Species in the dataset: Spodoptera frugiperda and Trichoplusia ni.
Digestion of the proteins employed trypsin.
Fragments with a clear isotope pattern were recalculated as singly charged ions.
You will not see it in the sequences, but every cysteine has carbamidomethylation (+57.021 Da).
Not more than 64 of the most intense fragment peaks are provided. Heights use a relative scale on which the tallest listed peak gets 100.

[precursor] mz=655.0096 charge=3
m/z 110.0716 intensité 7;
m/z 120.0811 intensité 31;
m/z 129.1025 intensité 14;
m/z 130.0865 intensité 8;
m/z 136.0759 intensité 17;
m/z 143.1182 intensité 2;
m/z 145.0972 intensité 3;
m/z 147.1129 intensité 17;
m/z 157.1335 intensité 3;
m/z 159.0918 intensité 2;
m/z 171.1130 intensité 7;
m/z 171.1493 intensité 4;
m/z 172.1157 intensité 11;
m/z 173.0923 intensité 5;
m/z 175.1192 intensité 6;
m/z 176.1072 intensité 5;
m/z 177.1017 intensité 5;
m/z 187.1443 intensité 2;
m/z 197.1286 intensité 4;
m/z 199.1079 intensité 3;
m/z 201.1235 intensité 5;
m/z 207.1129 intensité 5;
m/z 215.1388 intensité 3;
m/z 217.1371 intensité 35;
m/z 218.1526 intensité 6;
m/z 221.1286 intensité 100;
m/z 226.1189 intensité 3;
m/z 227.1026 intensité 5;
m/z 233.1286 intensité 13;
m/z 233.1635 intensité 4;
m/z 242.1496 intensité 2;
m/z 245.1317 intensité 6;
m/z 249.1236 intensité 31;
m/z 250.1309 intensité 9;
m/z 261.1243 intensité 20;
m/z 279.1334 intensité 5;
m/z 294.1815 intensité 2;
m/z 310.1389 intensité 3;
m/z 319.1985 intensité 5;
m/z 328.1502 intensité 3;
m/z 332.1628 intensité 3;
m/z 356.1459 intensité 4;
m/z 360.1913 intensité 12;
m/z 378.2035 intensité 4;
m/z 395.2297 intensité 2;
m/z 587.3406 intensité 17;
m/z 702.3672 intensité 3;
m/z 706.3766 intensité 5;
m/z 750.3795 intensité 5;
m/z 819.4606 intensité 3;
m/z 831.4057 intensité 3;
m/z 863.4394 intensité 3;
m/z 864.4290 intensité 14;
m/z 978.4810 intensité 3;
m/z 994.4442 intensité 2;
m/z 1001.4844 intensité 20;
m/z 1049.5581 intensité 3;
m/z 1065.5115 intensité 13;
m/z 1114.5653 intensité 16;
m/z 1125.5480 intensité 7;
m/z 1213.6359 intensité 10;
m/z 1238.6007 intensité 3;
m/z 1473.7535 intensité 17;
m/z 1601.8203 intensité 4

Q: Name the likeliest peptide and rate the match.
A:
1. TFLGAPYVLHNCTGLTAK (0.99)

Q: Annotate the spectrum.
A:
| m/z | ion |
|---|---|
| 110.0716 | Imm-H |
| 120.0811 | Imm-F |
| 129.1025 | y(1)-H2O |
| 130.0865 | y(1)-NH3 |
| 136.0759 | Imm-Y |
| 143.1182 | int. LG-CO |
| 145.0972 | int. TA-CO |
| 147.1129 | y(1) |
| 171.1130 | int. LG |
| 173.0923 | int. TA |
| 187.1443 | int. LT-CO |
| 197.1286 | int. LT-H2O |
| 201.1235 | y(2)-NH3 |
| 215.1388 | int. LT |
| 218.1526 | y(2) |
| 221.1286 | a(2) |
| 226.1189 | int. GAP |
| 233.1286 | int. PY-CO |
| 242.1496 | int. LGA |
| 249.1236 | b(2) |
| 261.1243 | int. PY |
| 319.1985 | y(3) |
| 332.1628 | int. APY |
| 360.1913 | int. PYV |
| 750.3795 | b(7) |
| 864.4290 | y(8) |
| 1001.4844 | y(9) |
| 1114.5653 | y(10) |
| 1213.6359 | b(11) |
| 1473.7535 | y(13) |
| 1601.8203 | y(15) |

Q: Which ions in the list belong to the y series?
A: y1, y2, y3, y8, y9, y10, y13 and y15.

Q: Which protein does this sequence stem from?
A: Intermembrane lipid transfer protein Vps13 (LOC118268319, A0A9R0EA62, Spodoptera frugiperda), residues 1939 to 1956 (shared; other genes: 1).